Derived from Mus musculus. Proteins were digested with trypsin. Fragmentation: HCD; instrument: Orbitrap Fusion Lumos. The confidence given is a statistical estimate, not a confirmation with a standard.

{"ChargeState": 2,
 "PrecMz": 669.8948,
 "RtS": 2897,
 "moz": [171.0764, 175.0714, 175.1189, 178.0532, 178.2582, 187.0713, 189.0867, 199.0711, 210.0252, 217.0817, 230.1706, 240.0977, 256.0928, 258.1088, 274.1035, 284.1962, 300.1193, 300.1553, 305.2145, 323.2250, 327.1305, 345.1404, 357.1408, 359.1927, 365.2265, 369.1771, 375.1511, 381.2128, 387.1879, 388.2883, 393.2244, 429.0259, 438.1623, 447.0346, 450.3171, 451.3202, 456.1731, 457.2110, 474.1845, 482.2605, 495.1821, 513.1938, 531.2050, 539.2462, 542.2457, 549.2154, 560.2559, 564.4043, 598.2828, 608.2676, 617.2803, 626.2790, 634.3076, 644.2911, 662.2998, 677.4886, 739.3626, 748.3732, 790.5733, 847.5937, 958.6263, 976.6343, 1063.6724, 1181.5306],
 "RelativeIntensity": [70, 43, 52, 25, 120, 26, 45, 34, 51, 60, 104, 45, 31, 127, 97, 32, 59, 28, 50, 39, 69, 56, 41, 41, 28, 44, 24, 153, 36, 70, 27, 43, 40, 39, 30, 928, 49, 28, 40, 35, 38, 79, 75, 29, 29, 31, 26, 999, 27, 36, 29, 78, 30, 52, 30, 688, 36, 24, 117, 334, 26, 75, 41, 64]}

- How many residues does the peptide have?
  10 amino acid residues.

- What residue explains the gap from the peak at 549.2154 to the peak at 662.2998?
  The two peaks differ by 113.0844; this matches leucine or isoleucine (L/I), residue mass 113.0841.

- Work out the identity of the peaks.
  451.3202 y1+ +K(tmtpro)
564.4043 y2+ +L
677.4886 y3+ +L
790.5733 y4+ +L
847.5937 y5+ +G
976.6343 y6+ +E
1063.6724 y7+ +S
175.0714 b2+ +SS
549.2154 b6+
662.2998 b7+ +L
958.6263 y6-H2O+
258.1088 b3-H2O+
345.1404 b4-H2O+
474.1845 b5-H2O+
531.2050 b6-H2O+
644.2911 b7-H2O+
634.3076 a7+
171.0764 ST-H2O internal
187.0713 EG internal
189.0867 ST internal
199.0711 SE-H2O internal
217.0817 SE internal
256.0928 SEG-H2O internal
274.1035 SEG internal
284.1962 GLL internal
300.1553 EGL internal
375.1511 TSEG internal
387.1879 SEGL internal
305.2145 intact tag

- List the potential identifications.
  #1 SSTSEGLLLK(tmtpro) (confident)

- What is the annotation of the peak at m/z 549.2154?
  The ion b6+ accounts for m/z 549.2154: the first 6 residues (SSTSEG), charge 1+.

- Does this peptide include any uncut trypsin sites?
  Count: 0.